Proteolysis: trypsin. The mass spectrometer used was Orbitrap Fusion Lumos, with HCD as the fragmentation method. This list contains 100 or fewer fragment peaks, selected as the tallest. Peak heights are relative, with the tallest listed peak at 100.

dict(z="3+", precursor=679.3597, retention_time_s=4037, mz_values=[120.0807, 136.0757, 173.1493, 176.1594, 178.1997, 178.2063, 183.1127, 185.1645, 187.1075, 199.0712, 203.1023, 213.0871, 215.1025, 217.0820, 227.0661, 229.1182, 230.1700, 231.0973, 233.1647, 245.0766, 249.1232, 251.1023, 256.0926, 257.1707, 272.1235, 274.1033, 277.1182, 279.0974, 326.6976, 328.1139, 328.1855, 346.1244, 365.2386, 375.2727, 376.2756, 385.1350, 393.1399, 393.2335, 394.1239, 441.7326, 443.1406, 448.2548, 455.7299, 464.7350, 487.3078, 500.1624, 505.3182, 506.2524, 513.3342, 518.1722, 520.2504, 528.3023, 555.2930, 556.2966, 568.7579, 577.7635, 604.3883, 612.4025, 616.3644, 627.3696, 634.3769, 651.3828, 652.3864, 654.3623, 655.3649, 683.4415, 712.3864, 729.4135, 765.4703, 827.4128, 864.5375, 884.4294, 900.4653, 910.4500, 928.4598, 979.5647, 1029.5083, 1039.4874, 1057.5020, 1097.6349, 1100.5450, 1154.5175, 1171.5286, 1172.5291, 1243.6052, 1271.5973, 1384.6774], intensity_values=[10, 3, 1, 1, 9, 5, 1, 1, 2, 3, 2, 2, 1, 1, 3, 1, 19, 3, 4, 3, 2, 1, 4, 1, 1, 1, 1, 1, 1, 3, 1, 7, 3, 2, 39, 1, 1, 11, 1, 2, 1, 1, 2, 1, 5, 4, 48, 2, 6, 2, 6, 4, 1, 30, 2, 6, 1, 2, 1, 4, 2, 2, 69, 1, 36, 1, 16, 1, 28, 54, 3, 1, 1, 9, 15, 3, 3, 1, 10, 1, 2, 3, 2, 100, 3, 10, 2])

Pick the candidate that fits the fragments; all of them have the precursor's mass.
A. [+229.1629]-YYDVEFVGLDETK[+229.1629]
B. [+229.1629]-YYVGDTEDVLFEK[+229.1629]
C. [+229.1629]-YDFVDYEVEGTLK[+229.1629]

Answer: B ([+229.1629]-YYVGDTEDVLFEK[+229.1629]). Totals of matched b and y ions: 3 for A, 17 for B and 2 for C.

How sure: almost certain, 99%
Annotated peaks:
ion	m/z
F immonium	120.0807
Y immonium	136.0757
internal DV-CO	187.1075
internal DT-H2O	199.0712
internal TE-CO	203.1023
internal TE-H2O	213.0871
internal DV	215.1025
internal DT	217.0820
internal ED-H2O	227.0661
whole tag	230.1700
internal TE	231.0973
internal ED	245.0766
internal FE-CO	249.1232
internal GDT-H2O	256.0926
internal VGD	272.1235
internal GDT	274.1033
internal FE	277.1182
y3++	326.6976
internal DTE-H2O	328.1139
internal DVL	328.1855
internal DTE	346.1244
a1	365.2386
y1	376.2756
b1	393.2335
y2-H2O	487.3078
y2	505.3182
a2	528.3023
b2	556.2966
a3	627.3696
y3-H2O	634.3769
y3	652.3864
b3	655.3649
b4	712.3864
y4	765.4703
b5	827.4128
y5	864.5375
a6	900.4653
b6-H2O	910.4500
b6	928.4598
y6	979.5647
a7	1029.5083
b7-H2O	1039.4874
b7	1057.5020
b8-H2O	1154.5175
b8	1172.5291
a9	1243.6052
b9	1271.5973
b10	1384.6774